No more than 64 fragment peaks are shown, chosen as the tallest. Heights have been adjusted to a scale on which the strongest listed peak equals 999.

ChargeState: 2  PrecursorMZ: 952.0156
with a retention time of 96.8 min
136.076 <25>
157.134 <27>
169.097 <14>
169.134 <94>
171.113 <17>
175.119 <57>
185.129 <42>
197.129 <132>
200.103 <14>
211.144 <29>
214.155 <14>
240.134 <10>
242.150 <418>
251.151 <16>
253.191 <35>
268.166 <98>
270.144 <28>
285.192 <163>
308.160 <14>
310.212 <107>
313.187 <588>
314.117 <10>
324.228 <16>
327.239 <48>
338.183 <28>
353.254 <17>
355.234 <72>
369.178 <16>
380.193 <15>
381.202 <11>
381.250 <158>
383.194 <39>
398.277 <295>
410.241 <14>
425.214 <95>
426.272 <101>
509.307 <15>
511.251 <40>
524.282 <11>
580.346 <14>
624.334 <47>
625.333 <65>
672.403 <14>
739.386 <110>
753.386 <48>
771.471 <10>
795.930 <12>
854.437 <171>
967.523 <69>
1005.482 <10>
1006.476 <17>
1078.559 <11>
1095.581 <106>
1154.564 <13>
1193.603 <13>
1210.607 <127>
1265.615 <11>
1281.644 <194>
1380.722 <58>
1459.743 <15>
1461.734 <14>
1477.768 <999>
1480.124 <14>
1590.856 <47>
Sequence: AGLALPVADQITQTVSYR
Match confidence: 99%
Monoisotopic mass: 1902.0211 Da | Precursor mass error: -2.3 ppm | Matched intensity: 92% | Backbone bonds with an ion: 15 of 17 | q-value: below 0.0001 | Taxon: Paracoccus denitrificans | Measured neutral mass: 1902.017 Da
Assigned peaks:
mz,ion
175.119,y1
338.183,y2
425.214,y3
524.282,y4
625.333,y5
753.386,y6
854.437,y7
967.523,y8
1095.581,y9
1210.607,y10
1281.644,y11
1380.722,y12
1477.768,y13
739.386,y13 2+
1590.856,y14
795.930,y14 2+
242.150,b3
313.187,b4
426.272,b5
1078.559,y9-NH3
1459.743,y13-H2O
214.155,a3
285.192,a4
398.277,a5
157.134,internal LA-CO
169.134,internal PV-CO
171.113,internal GL
185.129,internal LA
197.129,internal PV
211.144,internal LP
268.166,internal PVA
310.212,internal LPV
355.234,internal GLAL
381.250,internal ALPV
383.194,internal PVAD
511.251,internal PVADQ
624.334,internal PVADQI
136.076,Imm-Y

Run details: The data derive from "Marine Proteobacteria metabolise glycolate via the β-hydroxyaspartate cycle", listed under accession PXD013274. Species: Paracoccus denitrificans PD1222. Sample details: strain: PD1222; material: cells; time: mid-exponential phase; extract: SDS lysate, tryptic peptides (SP3). The peptides come from proteins digested with trypsin. Acquisition instrument: Q Exactive.